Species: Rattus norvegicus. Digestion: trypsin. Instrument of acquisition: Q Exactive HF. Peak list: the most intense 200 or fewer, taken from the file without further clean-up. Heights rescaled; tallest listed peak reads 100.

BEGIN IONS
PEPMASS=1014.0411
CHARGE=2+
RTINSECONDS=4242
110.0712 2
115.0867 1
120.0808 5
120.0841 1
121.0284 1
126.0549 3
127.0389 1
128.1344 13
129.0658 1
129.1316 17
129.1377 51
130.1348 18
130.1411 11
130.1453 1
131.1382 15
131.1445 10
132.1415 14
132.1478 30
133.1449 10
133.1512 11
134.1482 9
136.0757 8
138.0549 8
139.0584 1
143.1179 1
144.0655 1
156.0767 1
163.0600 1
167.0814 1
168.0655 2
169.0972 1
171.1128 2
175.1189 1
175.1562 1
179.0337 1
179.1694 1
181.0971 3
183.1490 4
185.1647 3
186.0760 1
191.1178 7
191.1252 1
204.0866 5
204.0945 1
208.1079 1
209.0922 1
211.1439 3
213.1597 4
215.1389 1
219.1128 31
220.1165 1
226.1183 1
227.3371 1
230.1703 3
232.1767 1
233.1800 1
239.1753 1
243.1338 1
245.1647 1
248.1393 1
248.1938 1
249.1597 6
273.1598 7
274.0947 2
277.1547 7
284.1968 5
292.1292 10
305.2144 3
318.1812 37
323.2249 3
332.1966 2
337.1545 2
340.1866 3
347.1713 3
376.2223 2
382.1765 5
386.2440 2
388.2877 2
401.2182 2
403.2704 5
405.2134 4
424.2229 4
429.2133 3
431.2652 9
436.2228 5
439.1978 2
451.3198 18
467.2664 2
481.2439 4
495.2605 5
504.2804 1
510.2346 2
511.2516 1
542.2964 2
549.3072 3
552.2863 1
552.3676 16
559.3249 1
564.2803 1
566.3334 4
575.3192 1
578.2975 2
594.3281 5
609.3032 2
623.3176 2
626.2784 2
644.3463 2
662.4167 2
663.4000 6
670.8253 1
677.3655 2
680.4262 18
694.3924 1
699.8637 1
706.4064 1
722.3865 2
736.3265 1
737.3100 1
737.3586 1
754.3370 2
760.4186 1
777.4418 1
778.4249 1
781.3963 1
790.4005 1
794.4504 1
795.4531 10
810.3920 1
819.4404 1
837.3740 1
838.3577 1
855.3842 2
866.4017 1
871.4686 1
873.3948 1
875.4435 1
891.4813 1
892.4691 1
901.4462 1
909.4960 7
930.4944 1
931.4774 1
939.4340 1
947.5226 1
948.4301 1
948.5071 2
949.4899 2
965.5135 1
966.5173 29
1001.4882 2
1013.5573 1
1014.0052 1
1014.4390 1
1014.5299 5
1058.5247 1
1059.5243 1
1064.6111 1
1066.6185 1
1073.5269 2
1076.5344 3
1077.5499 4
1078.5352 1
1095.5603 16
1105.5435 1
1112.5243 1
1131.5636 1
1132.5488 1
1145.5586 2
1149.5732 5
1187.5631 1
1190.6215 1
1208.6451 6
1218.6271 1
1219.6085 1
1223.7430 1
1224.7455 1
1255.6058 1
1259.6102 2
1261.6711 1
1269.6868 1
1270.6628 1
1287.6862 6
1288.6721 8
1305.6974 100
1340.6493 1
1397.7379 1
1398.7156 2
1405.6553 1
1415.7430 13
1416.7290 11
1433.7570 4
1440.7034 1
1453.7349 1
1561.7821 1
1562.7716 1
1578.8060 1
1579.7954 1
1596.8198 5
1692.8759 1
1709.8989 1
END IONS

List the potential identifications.
- FAVLYQPLEGNDQTK[+304.2071] (99%)

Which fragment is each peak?
ion	m/z
immonium F	120.0808
reporter ion	128.1344
reporter ion	129.1316
reporter ion	129.1377
reporter ion	130.1348
reporter ion	130.1411
reporter ion	130.1453
reporter ion	131.1382
reporter ion	131.1445
reporter ion	132.1415
reporter ion	132.1478
reporter ion	133.1449
reporter ion	133.1512
reporter ion	134.1482
immonium Y	136.0757
int. AV-CO	143.1179
int. AV	171.1128
int. PL-CO	183.1490
int. VL-CO	185.1647
a2	191.1178
int. PL	211.1439
int. VL	213.1597
int. LE-CO	215.1389
b2	219.1128
b2 iso1	220.1165
int. QP	226.1183
int. LE	243.1338
int. LY-CO	249.1597
int. LY	277.1547
int. AVL	284.1968
int. YQ	292.1292
intact tag	305.2144
b3	318.1812
int. PLE	340.1866
int. VLY	376.2223
a4	403.2704
int. LYQ	405.2134
b4	431.2652
y1	451.3198
int. VLYQ	504.2804
int. PLEGN	511.2516
y2	552.3676
a5	566.3334
b5	594.3281
int. PLEGND	626.2784
y9-H2O^2	644.3463
y3-H2O	662.4167
y3-NH3	663.4000
y3	680.4262
a6	694.3924
b6	722.3865
y4-H2O	777.4418
y4-NH3	778.4249
y11-NH3^2	790.4005
y4	795.4531
b7	819.4404
y5-H2O	891.4813
y5-NH3	892.4691
y5	909.4960
y6-H2O	948.5071
y6-NH3	949.4899
y6	966.5173
y7-H2O	1077.5499
y7-NH3	1078.5352
y7	1095.5603
y8	1208.6451
y9-H2O	1287.6862
y9-NH3	1288.6721
y9	1305.6974
y10-H2O	1415.7430
y10-NH3	1416.7290
y10	1433.7570
y11-H2O	1578.8060
y11-NH3	1579.7954
y11	1596.8198
y12-NH3	1692.8759
y12	1709.8989

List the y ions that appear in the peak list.
y1, y2, y3, y4, y5, y6, y7, y8, y9, y10, y11 and y12.

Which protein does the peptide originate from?
Receptor-type tyrosine-protein phosphatase zeta (Ptprz1, Q62656), residues 346 to 360.

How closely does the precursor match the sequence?
With a calculated m/z of 1014.0421, the error comes to -1.0 ppm.